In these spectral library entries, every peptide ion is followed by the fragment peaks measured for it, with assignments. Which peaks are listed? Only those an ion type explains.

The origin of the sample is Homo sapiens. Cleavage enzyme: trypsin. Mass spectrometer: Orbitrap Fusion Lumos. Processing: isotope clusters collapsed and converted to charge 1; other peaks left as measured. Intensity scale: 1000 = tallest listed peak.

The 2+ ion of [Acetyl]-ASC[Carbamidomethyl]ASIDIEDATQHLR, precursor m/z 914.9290
(175.119,41) y1 | (343.106,33) b3-18 | (361.118,46) b3 | (425.261,34) y3 | (429.196,12) int. IEDA | (432.155,58) b4 | (491.189,13) a5 | (501.176,110) b5-18 | (519.188,44) b5 | (553.321,23) y4
(614.262,77) b6-18 | (632.272,22) b6 | (654.367,35) y5 | (655.840,15) y11^2 | (699.357,36) y12^2 | (725.406,68) y6 | (819.354,14) b15-17^2 | (840.433,61) y7 | (969.474,219) y8 | (1082.560,196) y9
(1197.585,393) y10 | (1310.672,152) y11 | (1397.699,206) y12 | (1468.741,81) y13 | (1828.858,1000) parent
Assignment confidence: 99%

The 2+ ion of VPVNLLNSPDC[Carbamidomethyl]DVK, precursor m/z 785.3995
(129.102,91) y1-18 | (169.134,157) a2 | (197.128,266) b2 | (410.240,351) b4 | (424.252,126) int. PVNL | (428.252,132) int. LLNS | (521.242,147) y4 | (523.328,248) b5 | (733.320,128) y6 | (820.351,374) y7
(934.393,828) y8 | (1047.477,510) y9 | (1160.556,160) y10 | (1274.605,519) y11 | (1324.623,218) b12 | (1373.678,265) y12 | (1470.726,1000) y13
Assignment confidence: 99%